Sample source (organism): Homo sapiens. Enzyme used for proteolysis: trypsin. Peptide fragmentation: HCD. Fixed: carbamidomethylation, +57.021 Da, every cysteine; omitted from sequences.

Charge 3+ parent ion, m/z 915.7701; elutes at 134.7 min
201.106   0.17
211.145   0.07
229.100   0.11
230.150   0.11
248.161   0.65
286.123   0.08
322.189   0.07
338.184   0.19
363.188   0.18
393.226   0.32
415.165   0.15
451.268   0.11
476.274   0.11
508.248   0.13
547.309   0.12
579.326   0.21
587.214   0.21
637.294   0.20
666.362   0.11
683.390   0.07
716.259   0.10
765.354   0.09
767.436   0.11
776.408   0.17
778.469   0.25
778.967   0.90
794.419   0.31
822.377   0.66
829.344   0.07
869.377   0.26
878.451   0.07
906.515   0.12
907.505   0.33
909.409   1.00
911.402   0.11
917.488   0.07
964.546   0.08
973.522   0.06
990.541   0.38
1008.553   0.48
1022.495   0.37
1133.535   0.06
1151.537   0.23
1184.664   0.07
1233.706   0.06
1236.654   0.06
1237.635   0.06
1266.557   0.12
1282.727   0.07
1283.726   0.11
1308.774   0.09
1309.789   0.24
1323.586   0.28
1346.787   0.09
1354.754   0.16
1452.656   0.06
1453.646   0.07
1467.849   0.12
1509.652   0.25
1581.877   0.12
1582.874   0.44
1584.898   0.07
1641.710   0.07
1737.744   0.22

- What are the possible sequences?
  1. LSHLGASQLTPMGEGDELSGQEDAFR, confident, 99%

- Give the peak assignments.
  322.189 y2, 393.226 y3, 508.248 y4, 637.294 y5, 765.354 y6, 822.377 y7, 909.409 y8, 1022.495 y9, 1151.537 y10, 1266.557 y11, 1323.586 y12, 1509.652 y14, 1737.744 y16, 869.377 y16^2, 338.184 b3, 451.268 b4, 579.326 b6, 666.362 b7, 794.419 b8, 907.505 b9, 1008.553 b10, 1236.654 b12, 1133.535 y10-H2O, 776.408 b8-H2O, 990.541 b10-H2O, 201.106 int PM-CO, 229.100 int PM, 286.123 int PMG, 415.165 int PMGE, 587.214 int PMGEGD